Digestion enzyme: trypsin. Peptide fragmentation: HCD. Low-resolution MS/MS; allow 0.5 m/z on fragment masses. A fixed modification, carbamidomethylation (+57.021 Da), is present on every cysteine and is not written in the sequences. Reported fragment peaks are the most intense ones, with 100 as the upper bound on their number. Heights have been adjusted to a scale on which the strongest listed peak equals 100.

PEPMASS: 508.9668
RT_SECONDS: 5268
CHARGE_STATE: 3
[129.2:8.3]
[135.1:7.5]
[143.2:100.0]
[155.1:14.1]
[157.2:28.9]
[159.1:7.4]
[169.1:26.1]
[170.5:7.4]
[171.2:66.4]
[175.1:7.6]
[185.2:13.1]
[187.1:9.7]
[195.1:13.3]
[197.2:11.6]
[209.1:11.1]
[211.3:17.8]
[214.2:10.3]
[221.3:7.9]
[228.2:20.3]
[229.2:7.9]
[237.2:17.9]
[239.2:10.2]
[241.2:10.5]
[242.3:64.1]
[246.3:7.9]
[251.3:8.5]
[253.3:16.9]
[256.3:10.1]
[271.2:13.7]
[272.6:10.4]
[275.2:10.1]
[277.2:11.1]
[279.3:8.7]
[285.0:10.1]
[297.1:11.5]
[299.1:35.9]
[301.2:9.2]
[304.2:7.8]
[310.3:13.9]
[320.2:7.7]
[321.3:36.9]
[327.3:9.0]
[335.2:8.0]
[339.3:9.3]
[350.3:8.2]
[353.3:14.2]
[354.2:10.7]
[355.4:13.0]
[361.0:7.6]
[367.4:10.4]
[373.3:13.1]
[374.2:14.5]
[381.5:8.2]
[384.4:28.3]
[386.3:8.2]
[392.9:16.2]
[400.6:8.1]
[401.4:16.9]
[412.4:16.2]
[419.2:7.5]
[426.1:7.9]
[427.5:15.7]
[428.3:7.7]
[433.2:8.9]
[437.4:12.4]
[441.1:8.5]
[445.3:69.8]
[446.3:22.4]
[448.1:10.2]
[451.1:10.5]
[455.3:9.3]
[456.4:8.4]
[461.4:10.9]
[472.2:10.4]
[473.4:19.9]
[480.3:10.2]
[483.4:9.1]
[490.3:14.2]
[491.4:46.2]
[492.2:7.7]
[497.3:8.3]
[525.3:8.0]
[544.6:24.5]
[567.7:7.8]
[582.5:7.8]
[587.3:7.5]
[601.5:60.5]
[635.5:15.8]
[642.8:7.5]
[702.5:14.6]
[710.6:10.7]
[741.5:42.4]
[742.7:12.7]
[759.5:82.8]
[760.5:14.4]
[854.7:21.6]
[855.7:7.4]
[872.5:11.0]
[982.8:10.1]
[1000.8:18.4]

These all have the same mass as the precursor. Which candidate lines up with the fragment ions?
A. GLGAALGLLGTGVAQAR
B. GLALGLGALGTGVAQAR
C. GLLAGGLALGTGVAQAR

Answer: B

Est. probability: 0.99
Peak assignments: a2 143.2, y1-H2O 157.2, b2 171.2, b3 242.3, y2 246.3, b4 355.4, y3 374.2, b5 or b10^2 412.4, y4 445.3, y4+i 446.3, b12^2 491.4, y5 544.6, b7 582.5, y6 601.5, b8-H2O 635.5, y7 702.5, y8 759.5, y8+i 760.5